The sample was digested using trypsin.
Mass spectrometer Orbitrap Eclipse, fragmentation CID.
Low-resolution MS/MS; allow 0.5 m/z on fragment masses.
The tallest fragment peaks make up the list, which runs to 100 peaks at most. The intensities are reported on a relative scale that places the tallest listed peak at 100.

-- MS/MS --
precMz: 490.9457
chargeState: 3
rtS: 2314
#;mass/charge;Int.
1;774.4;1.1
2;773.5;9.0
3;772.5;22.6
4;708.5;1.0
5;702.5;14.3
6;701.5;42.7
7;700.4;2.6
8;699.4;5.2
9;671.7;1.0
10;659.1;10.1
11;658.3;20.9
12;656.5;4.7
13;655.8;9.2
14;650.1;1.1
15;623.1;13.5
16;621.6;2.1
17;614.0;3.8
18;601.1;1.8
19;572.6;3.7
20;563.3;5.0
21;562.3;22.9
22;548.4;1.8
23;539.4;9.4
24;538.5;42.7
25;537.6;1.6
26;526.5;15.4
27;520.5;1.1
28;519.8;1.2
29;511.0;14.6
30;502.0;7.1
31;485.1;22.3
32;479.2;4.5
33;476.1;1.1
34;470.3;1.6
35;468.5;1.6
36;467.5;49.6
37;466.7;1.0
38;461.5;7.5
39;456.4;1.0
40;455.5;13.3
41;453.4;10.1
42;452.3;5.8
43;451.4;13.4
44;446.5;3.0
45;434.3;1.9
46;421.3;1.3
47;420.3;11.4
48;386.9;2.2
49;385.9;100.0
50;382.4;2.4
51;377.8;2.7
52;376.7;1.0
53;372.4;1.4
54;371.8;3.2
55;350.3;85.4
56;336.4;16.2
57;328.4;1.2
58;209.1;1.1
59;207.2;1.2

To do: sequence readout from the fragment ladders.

Given a precursor m/z of 490.9457 and a charge of 3+, the neutral mass equals 1469.815 Da.

y series, reading in from the C-terminus, initial value water plus a proton (19.018):
y1 451.4: +432.4 = K(+304.21)
y2 538.5: +87.1 = S
y3 701.5: +163.0 = Y
y4 772.5: +71.0 = A
The last y ion falls 698.3 short of MH+, which corresponds to a gap of unknown composition

b series, read from the N-terminus, beginning at a proton (1.007):
b1 420.3: +419.3 = D with the terminal +304.21
b3 562.3: +142.0 = possibly A + A
b4 699.4: +137.1 = H

From these steps alone: (tmtpro)-D(142.0 Da)HAYSK(tmtpro).

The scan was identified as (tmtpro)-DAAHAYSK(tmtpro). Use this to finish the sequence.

AA weighs 142.074, for the gap of 142.0.
The whole peptide comes to 1469.812 Da, against 1469.815 measured.

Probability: 0.99
Identified fragments: b4++ at 350.3 | b5++ at 385.9 | b1 at 420.3 | b1 13C at 421.3 | y1 at 451.4 | y5++ at 455.5 | b6++ at 467.5 | parent-H2O+++ at 485.1 | b7++ at 511.0 | y7++ at 526.5 | y2 at 538.5 | y2 13C at 539.4 | b3 at 562.3 | b3 13C at 563.3 | b4 at 699.4 | b4 13C at 700.4 | y3 at 701.5 | y3 13C at 702.5 | y4 at 772.5 | y4 13C at 773.5